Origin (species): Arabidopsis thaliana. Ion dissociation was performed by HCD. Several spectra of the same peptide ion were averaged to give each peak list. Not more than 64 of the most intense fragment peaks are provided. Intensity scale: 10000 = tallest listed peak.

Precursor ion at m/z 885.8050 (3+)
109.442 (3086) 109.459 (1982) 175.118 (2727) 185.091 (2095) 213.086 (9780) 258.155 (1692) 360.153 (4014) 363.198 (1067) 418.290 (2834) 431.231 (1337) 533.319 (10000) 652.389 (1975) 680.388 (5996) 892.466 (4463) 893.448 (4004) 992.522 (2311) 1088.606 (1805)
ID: (+304.21)-LDFPDLTVPDFVVGC(+57.02)SIISTR
Estimated probability: 0.90
Lower-ranked matches: none
Chemical formula: C113[13C]7H191N28[15N]O36S
Intensity explained: 87%
Cleavages seen: 8 of 20
Fragment annotation:
109.442 (3086)[?] 109.459 (1982)[?] 175.118 (2727)[y1] 185.091 (2095)[internal PD-CO] 213.086 (9780)[internal PD] 258.155 (1692)[y2-H2O] 360.153 (4014)[internal DFP] 363.198 (1067)[y3] 418.290 (2834)[b1] 431.231 (1337)[?] 533.319 (10000)[b2] 652.389 (1975)[a3] 680.388 (5996)[b3] 892.466 (4463)[b5] 893.448 (4004)[y8] 992.522 (2311)[y9] 1088.606 (1805)[?]